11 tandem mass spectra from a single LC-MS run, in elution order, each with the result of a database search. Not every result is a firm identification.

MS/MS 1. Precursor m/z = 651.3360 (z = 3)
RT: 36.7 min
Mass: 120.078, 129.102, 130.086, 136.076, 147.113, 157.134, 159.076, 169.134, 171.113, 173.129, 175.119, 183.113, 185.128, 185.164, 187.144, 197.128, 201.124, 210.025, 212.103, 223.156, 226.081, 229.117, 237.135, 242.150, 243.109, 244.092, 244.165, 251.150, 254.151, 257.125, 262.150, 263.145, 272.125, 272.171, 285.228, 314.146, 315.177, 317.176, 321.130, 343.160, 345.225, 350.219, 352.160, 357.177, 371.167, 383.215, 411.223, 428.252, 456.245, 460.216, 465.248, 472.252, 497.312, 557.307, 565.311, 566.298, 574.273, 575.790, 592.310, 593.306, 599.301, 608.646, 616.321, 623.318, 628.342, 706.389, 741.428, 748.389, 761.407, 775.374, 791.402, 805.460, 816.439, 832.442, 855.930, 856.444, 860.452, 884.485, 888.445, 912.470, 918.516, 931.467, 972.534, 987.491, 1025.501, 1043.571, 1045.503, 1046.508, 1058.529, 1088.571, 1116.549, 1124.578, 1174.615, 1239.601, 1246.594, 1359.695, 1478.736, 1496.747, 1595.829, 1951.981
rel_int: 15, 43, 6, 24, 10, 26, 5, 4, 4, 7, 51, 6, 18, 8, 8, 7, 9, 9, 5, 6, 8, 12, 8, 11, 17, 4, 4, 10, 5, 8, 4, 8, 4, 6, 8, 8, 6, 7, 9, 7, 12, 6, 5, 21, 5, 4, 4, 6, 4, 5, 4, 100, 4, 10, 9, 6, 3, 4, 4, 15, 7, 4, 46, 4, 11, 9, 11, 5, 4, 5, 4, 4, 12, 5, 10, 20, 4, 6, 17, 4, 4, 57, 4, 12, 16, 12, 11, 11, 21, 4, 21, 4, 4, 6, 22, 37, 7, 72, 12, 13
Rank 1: GALDVHLVTN(+0.98)STRDPAER
Reliability: 0.95
Precursor error: +5.2 ppm
What each peak is:
175.119	y1 +R
472.252	y4 +PAE
931.467	y8
574.273	y10++ +TN(+0.98)
1246.594	y11 +V
1359.695	y12 +L
1496.747	y13 +H
1595.829	y14 +V
855.930	y15++ +D
912.470	y16++ +L
608.646	y16+++
242.150	b3 +GAL
357.177	b4 +D
456.245	b5 +V
593.306	b6 +H
706.389	b7 +L
805.460	b8 +V
1478.736	y13-H2O
428.252	a5
565.311	a6
1951.981	precursor
350.219	int VHL
352.160	int DVH
460.216	int N(+0.98)STR
465.248	int LDVH

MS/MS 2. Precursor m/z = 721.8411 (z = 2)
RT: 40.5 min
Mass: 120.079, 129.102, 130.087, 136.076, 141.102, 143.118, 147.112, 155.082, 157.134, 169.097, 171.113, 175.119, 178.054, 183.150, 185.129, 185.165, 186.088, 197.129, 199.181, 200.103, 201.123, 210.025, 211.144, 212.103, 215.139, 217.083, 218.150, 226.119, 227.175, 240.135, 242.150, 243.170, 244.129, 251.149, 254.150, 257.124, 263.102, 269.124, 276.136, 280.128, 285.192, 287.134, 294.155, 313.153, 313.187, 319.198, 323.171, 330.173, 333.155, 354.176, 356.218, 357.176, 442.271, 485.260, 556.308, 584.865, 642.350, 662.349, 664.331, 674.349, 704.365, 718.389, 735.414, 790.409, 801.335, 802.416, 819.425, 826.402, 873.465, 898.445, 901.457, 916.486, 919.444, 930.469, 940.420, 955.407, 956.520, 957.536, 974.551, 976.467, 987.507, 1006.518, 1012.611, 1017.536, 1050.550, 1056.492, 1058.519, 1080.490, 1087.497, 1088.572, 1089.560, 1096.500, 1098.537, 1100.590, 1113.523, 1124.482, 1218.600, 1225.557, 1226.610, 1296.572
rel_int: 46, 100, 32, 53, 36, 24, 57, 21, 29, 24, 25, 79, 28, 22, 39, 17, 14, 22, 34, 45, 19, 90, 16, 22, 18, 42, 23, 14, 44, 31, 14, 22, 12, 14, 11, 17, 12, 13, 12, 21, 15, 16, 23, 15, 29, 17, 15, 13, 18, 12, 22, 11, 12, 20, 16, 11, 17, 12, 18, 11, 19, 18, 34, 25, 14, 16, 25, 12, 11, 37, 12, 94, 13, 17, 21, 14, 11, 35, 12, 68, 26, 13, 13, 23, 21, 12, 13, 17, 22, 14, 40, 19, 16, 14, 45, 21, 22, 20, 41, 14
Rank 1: TDLGGTSFPPETAK with a sodium ion in place of a proton (+21.982 Da); the site is not settled
Reliability: 0.90
What each peak is:
147.112	y1 +K
218.150	y2 +A
319.198	y3 +T
664.331	y6 +PPE(+21.98)
898.445	y8 +SF
1056.492	y10 +GT
1113.523	y11 +G
1226.610	y12 +L
217.083	b2 +TD
1124.482	b11
1225.557	b12 +T
1296.572	b13 +A
129.102	y1-H2O
130.087	y1-NH3
201.123	y2-NH3
1096.500	y11-NH3
120.079	imm. F

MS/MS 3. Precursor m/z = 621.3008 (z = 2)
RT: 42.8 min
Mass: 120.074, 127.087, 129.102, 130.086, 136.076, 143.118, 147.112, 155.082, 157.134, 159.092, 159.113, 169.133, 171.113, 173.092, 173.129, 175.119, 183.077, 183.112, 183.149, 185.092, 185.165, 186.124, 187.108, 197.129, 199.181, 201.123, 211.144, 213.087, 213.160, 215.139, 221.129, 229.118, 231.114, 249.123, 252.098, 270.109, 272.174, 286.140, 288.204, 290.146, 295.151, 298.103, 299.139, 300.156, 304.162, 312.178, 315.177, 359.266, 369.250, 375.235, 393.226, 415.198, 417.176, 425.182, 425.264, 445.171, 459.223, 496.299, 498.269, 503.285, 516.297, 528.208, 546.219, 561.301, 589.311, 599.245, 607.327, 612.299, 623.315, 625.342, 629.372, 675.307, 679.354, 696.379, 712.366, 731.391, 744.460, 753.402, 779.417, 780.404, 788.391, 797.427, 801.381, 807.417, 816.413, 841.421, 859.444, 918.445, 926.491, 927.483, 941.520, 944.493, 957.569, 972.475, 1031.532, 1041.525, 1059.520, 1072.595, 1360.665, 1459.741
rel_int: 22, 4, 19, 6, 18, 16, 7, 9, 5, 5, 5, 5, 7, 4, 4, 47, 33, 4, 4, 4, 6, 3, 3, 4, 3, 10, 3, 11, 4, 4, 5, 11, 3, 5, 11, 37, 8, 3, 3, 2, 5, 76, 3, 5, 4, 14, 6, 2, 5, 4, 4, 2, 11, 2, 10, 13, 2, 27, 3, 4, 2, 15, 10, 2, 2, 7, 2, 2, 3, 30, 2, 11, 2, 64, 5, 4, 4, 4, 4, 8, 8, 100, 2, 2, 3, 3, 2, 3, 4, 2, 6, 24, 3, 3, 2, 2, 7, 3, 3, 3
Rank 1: (+27.99)-GPDFTAEALHR
Reliability: 0.90
Precursor error: +2.7 ppm
What each peak is:
175.119	y1 +R
312.178	y2 +H
425.264	y3 +L
496.299	y4 +A
625.342	y5 +E
696.379	y6 +A
797.427	y7 +T
944.493	y8 +F
1059.520	y9 +D
183.077	b2 +(+27.99)-GP
298.103	b3 +D
445.171	b4 +F
546.219	b5 +T
295.151	y2-NH3
607.327	y5-H2O
679.354	y6-NH3
779.417	y7-H2O
780.404	y7-NH3
926.491	y8-H2O
528.208	b5-H2O
599.245	b6-H2O
155.082	a2
270.109	a3
417.176	a4
612.299	precursor-H2O++
173.092	int TA
185.092	int PD-CO
213.087	int PD
221.129	int FT-CO
231.114	int FT-H2O
249.123	int FT

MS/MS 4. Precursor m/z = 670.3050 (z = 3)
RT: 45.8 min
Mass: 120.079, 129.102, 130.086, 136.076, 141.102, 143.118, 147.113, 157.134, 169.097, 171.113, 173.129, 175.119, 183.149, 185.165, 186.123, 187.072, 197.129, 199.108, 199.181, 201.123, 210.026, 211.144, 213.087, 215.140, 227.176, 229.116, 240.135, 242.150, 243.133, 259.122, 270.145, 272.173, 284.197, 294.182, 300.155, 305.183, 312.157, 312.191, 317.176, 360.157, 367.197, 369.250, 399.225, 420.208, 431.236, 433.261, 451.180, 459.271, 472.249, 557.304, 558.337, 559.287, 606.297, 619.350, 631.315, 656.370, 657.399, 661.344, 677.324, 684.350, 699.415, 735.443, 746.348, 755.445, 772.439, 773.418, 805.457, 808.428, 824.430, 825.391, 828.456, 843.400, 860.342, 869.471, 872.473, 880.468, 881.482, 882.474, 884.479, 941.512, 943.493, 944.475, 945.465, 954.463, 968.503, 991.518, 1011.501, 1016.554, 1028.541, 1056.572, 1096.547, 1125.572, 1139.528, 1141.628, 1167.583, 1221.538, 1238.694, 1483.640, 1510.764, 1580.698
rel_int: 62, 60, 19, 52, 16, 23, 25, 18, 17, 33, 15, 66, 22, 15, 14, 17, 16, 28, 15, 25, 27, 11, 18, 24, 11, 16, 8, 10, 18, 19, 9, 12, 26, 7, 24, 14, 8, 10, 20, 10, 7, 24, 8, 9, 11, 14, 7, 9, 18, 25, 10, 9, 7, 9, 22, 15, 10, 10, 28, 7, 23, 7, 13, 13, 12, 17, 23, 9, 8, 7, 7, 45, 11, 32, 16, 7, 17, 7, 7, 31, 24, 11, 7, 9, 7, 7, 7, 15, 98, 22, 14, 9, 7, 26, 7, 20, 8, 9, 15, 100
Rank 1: ADLEPFDTSPAPDAEGQAR + a sodium ion in place of a proton (+21.982 Da) (site open)
Reliability: 0.90
What each peak is:
175.119	y1 +R
431.236	y4 +GQA
631.315	y6 +AE
746.348	y7 +D
843.400	y8 +P
1011.501	y10 +PA
1483.640	y14
1580.698	y15 +P
187.072	b2 +AD
300.155	b3 +L
825.391	y8-H2O
120.079	imm. F

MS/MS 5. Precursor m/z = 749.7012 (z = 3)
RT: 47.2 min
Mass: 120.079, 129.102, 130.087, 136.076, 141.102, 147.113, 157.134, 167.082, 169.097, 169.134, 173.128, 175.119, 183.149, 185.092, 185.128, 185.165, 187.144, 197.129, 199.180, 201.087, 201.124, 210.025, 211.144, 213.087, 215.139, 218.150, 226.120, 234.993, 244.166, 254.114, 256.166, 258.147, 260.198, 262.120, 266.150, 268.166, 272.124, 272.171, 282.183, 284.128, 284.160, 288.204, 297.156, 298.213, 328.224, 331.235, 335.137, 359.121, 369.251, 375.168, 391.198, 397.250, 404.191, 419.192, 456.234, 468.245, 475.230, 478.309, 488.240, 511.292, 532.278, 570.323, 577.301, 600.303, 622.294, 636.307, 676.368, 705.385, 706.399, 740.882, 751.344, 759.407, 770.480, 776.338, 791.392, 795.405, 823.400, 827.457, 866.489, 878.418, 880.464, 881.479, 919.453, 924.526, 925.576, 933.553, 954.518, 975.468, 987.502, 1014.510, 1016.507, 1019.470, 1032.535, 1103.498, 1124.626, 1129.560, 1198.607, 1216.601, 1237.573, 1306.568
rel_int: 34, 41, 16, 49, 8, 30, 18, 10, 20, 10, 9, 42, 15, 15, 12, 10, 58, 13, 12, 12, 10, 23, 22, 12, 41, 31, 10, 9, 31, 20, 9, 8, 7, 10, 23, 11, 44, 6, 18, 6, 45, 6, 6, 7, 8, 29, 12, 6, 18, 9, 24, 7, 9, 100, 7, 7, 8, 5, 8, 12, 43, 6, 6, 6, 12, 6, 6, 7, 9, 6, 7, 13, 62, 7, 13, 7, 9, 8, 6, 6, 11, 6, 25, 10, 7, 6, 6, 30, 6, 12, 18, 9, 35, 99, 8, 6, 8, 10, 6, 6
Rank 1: TLLAEN(+0.98)GLKDSEPQQFAGGDR
Reliability: 0.80
Also possible: something unlisted (confidence 0.20)
What each peak is:
175.119	y1 +R
404.191	y4 +GGD
475.230	y5 +A
622.294	y6 +F
878.418	y8 +QQ
975.468	y9 +P
488.240	y9++
1306.568	y12 +DSE
215.139	b2 +TL
328.224	b3 +L
197.129	b2-H2O
187.144	a2
120.079	imm. F

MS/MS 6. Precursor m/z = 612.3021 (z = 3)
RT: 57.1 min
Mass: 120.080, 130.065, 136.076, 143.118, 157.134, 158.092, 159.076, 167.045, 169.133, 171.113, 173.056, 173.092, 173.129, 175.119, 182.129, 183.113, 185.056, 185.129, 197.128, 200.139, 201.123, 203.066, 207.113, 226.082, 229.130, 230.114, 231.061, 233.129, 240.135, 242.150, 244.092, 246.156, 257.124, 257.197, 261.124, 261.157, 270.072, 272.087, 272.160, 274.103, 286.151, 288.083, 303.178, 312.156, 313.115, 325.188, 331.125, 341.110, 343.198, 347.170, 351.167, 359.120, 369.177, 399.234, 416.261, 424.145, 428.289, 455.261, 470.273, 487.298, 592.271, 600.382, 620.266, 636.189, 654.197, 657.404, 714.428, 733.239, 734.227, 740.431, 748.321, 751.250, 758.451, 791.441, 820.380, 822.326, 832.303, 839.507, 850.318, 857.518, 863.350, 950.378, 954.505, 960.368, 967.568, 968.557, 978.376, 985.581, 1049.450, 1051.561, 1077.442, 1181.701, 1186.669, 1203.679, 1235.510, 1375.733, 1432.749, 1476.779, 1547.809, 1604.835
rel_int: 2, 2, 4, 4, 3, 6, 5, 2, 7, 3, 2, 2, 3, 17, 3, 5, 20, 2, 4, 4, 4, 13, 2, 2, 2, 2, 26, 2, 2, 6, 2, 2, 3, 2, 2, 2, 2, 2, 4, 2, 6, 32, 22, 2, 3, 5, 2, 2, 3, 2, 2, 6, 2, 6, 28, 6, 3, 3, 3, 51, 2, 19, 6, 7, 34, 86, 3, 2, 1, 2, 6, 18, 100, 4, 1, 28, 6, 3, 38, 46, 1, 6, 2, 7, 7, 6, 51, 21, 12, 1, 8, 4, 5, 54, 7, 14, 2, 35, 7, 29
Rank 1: DDGATGDPVQVTGLALGAR and a sodium ion in place of a proton (+21.982 Da), position not fixed by the fragments
Reliability: 0.90
What each peak is:
175.119	y1 +R
246.156	y2 +A
303.178	y3 +G
416.261	y4 +L
487.298	y5 +A
600.382	y6 +L
657.404	y7 +G
758.451	y8 +T
857.518	y9 +V
985.581	y10 +Q
1181.701	y12 +PV
1375.733	y14 +GD(+21.98)
1476.779	y15 +T
1547.809	y16 +A
1604.835	y17 +G
231.061	b2 +DD
288.083	b3 +G
359.120	b4 +A
654.197	b7 +TGD(+21.98)
751.250	b8 +P
850.318	b9 +V
978.376	b10 +Q
1077.442	b11 +V
1235.510	b13 +TG
158.092	y1-NH3
229.130	y2-NH3
286.151	y3-NH3
399.234	y4-NH3
470.273	y5-NH3
839.507	y9-H2O
967.568	y10-H2O
968.557	y10-NH3
270.072	b3-H2O
341.110	b4-H2O
636.189	b7-H2O
733.239	b8-H2O
832.303	b9-H2O
960.368	b10-H2O
203.066	a2
331.125	a4
822.326	a9
950.378	a10
1049.450	a11
143.118	int GL-CO
157.134	int LA-CO
159.076	int TG
169.133	int PV-CO
171.113	int GL
173.056	int DG
173.092	int AT
173.129	int VT-CO
183.113	int VT-H2O
185.129	int LA
197.128	int PV
201.123	int VT
230.114	int GAT
242.150	int GLA
244.092	int DGA
272.160	int TGL
325.188	int PVQ
343.198	int TGLA

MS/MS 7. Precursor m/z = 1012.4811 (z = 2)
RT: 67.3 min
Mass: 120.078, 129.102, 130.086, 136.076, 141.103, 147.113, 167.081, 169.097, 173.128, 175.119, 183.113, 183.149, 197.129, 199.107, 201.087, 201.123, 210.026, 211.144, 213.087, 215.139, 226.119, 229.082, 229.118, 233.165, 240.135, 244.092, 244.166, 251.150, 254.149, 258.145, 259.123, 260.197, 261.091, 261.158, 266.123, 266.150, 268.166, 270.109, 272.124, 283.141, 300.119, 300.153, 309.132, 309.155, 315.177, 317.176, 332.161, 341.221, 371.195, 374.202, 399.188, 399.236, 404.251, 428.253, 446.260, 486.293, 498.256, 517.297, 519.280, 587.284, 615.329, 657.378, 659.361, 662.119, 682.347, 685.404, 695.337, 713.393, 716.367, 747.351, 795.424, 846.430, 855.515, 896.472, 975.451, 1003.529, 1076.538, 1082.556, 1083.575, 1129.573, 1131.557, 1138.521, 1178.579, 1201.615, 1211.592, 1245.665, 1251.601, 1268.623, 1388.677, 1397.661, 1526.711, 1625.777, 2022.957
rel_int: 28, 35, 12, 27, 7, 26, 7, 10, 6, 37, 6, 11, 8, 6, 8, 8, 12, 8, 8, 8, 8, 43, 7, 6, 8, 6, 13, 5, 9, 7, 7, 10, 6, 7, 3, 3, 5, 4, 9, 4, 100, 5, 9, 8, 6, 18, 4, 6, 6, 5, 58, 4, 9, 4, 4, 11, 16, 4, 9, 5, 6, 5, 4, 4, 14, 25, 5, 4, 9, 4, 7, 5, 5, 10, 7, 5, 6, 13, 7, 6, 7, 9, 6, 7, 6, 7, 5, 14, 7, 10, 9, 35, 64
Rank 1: (+27.99)-EAAVVEEGEWTIYDKEK
Reliability: 0.90
Precursor error: +2.7 ppm
What each peak is:
147.113	y1 +K
404.251	y3 +KE
519.280	y4 +D
682.347	y5 +Y
795.424	y6 +I
896.472	y7 +T
1082.556	y8 +W
1211.592	y9 +E
1268.623	y10 +G
1397.661	y11 +E
1526.711	y12 +E
1625.777	y13 +V
229.082	b2 +(+27.99)-EA
300.119	b3 +A
399.188	b4 +V
498.256	b5 +V
129.102	y1-H2O
130.086	y1-NH3
258.145	y2-H2O
1251.601	y10-NH3
201.087	a2
272.124	a3
371.195	a4
197.129	int TI-H2O
201.123	int VE-CO
215.139	int TI
229.118	int VE
341.221	int AAVV
136.076	imm. Y

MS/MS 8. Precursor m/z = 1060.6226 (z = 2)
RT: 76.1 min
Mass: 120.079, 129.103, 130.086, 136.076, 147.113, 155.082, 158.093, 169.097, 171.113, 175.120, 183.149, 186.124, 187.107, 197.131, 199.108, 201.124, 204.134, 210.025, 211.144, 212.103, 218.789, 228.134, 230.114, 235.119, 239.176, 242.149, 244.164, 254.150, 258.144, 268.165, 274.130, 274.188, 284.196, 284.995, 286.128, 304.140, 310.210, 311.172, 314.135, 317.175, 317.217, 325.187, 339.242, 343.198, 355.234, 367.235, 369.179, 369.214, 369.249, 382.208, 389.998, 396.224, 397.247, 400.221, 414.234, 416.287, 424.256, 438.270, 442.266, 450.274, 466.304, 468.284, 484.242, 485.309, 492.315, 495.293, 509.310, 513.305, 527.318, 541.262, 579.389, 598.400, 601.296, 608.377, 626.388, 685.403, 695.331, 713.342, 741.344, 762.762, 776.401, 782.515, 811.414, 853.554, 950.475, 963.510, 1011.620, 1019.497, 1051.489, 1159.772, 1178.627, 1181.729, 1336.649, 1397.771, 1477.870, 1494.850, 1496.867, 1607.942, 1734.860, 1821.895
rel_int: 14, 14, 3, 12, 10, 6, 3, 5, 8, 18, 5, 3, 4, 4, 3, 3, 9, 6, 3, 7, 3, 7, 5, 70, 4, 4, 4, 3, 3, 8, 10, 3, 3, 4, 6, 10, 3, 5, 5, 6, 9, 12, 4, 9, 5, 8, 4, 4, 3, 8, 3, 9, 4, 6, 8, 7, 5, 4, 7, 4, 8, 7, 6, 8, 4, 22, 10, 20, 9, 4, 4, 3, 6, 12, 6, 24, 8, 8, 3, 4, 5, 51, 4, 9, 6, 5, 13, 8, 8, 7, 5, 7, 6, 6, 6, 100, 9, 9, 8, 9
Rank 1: VALGTALPTDGIGTAPGLVVIGK
Reliability: 0.99
Precursor error: +2.5 ppm | Cleavage: one end was not made by the enzyme
What each peak is:
147.113	y1 +K
204.134	y2 +G
317.217	y3 +I
416.287	y4 +V
782.515	y8
853.554	y9 +A
1011.620	y11 +GT
1181.729	y13 +GI
1494.850	y16 +PTD
1607.942	y17 +L
171.113	b2 +VA
284.196	b3 +L
442.266	b5 +GT
513.305	b6 +A
626.388	b7 +L
129.103	y1-H2O
130.086	y1-NH3
186.124	y2-H2O
187.107	y2-NH3
424.256	b5-H2O
495.293	b6-H2O
608.377	b7-H2O
485.309	a6
212.103	int GTA-H2O
228.134	int GIG
230.114	int GTA
242.149	int ALG
268.165	int PGL
314.135	int PTD
343.198	int ALGT
367.235	int PGLV
369.249	int GLVV
466.304	int PGLVV
484.242	int PTDGI
541.262	int PTDGIG
579.389	int PGLVVI

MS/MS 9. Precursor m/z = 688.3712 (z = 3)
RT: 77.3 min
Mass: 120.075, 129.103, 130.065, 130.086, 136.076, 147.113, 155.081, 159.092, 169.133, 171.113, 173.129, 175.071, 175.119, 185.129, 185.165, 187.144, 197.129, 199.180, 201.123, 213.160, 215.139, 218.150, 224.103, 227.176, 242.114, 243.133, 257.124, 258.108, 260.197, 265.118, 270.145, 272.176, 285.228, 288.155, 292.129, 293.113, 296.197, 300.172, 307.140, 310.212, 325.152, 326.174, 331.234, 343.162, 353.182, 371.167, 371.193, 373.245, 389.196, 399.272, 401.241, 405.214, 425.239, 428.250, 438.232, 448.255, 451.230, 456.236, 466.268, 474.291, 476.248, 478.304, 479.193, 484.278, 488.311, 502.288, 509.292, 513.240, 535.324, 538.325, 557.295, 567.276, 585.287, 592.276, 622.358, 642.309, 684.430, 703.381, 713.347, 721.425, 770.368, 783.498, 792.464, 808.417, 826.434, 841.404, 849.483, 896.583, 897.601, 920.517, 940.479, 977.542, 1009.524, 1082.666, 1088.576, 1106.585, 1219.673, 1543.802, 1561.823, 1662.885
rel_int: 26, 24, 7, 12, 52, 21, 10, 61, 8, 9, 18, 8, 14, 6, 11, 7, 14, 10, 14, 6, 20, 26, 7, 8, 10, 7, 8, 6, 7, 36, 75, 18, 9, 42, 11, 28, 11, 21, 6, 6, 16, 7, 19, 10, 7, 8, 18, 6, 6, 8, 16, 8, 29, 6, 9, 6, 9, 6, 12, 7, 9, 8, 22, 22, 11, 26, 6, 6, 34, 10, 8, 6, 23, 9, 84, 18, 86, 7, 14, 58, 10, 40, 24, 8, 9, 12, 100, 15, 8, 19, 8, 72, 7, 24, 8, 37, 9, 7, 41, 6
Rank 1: SSLLTPGSTLEGAGAVSGFLAK
Reliability: 0.99
Precursor error: -1.4 ppm | Cleavage: one end was not made by the enzyme
What each peak is:
147.113	y1 +K
218.150	y2 +A
331.234	y3 +L
478.304	y4 +F
535.324	y5 +G
622.358	y6 +S
721.425	y7 +V
792.464	y8 +A
849.483	y9 +G
920.517	y10 +A
977.542	y11 +G
1106.585	y12 +E
1219.673	y13 +L
1561.823	y17
1662.885	y18 +T
175.071	b2 +SS
288.155	b3 +L
401.241	b4 +L
502.288	b5 +T
129.103	y1-H2O
130.086	y1-NH3
201.123	y2-NH3
1088.576	y12-H2O
1543.802	y17-H2O
270.145	b3-H2O
484.278	b5-H2O
826.434	b9-H2O
373.245	a4
474.291	a5
155.081	int PG
171.113	int AV
185.129	int LA
187.144	int LT-CO
197.129	int LT-H2O
199.180	int LL-CO
215.139	int LT
224.103	int PGS-H2O
227.176	int LL
242.114	int PGS
243.133	int LE
257.124	int GAGA
258.108	int EGA
292.129	int SGF
343.162	int TPGS
371.193	int LEGA
405.214	int SGFL
585.287	int PGSTLE

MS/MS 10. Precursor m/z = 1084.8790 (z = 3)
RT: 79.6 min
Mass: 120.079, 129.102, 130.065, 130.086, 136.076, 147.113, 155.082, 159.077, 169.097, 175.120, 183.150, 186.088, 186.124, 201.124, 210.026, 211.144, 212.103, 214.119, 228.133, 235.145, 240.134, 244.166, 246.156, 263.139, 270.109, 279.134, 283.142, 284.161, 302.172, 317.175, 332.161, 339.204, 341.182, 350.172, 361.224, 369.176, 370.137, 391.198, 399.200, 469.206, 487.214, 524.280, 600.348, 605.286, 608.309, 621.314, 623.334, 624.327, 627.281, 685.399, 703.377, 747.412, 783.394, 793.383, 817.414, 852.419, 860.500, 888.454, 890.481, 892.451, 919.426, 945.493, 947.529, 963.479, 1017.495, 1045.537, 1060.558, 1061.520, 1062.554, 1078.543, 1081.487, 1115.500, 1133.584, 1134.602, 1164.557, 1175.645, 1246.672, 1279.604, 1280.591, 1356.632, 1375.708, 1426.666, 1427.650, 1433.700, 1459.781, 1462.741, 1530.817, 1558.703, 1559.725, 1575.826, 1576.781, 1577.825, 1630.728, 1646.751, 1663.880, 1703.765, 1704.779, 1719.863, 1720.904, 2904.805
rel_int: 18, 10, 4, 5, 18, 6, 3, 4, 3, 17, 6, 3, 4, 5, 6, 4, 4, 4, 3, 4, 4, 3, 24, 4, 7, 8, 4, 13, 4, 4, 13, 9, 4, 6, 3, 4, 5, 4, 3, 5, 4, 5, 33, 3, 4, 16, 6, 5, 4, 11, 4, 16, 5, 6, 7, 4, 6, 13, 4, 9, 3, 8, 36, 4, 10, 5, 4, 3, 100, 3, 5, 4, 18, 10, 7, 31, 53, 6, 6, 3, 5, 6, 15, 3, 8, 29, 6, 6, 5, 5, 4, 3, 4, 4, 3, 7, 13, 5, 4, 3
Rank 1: no peptide assigned

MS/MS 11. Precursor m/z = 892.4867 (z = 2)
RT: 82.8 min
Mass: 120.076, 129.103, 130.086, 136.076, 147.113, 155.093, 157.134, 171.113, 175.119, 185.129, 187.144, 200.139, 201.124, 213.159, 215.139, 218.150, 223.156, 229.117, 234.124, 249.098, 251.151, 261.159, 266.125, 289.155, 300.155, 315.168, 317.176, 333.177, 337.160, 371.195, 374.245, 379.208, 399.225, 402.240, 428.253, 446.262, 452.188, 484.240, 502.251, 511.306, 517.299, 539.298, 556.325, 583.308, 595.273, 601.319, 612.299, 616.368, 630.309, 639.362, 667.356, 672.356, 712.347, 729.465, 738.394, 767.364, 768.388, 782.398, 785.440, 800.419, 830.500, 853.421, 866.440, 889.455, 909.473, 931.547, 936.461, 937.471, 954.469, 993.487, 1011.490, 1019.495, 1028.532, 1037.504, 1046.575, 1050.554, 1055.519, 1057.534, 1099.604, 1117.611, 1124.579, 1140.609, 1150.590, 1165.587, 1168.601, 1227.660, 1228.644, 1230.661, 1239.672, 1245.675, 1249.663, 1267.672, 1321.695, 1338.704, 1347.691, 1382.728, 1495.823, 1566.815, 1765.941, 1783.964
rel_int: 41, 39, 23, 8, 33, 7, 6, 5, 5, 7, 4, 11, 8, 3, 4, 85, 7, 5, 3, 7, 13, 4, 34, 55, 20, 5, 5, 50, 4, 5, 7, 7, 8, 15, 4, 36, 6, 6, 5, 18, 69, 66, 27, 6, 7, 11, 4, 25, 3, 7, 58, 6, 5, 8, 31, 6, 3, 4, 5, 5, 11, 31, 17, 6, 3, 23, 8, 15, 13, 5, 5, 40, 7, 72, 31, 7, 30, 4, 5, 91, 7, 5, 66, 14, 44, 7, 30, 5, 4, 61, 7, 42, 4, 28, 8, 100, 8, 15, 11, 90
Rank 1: ILYQTLDGIVIALDAK, carrying a potassium ion in place of a proton (+37.956 Da) at an undetermined site
Reliability: 0.35
Also possible: something unlisted (confidence 0.65)
What each peak is:
147.113	y1 +K
218.150	y2 +A
333.177	y3 +D
446.262	y4 +L
517.299	y5 +A
1055.519	b9
1267.672	b11 +VI
1338.704	b12 +A
1566.815	b14 +LD
129.103	y1-H2O
130.086	y1-NH3
200.139	y2-H2O
201.124	y2-NH3
315.168	y3-H2O
428.253	y4-H2O
1037.504	b9-H2O
1249.663	b11-H2O
1239.672	a11
1783.964	precursor
300.155	int ALD
371.195	int ALDA
136.076	imm. Y

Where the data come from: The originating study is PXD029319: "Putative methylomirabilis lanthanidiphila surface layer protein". Species of origin: Candidatus Methylomirabilis lanthanidiphila. Conditions of this sample: material: enriched S-layer patches from bioreactor enrichment culture; medium: nitrite mineral medium with methane; extract: S-layer enrichment (SDS boiling, ultracentrifugation). The sample was digested using trypsin. Instrument | Q Exactive.